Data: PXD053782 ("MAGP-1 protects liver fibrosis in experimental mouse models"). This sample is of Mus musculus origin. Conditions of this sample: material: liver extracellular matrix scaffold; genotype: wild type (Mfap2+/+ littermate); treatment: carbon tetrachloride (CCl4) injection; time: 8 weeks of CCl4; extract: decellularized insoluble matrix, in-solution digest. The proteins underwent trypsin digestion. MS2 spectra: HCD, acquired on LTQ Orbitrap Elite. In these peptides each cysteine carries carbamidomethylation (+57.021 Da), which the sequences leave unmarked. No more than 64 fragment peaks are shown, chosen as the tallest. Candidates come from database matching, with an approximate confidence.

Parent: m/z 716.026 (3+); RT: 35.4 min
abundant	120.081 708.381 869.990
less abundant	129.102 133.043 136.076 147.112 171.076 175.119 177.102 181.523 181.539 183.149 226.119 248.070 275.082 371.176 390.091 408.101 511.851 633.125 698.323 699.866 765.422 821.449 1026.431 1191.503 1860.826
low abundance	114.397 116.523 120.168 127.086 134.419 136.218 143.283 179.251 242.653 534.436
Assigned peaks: y1+ +R 175.119, y16++ 708.381, y19++ +PLL 869.990, b2+ +CS 248.070, b3+ +C 408.101, y16-NH3++ 699.866, b3-H2O+ 390.091, a1+ 133.043, int PGA 226.119, int CPL 371.176
Proposed peptides: {"CSCPLLPPRGPGAGPGVGGPSR": "60%"}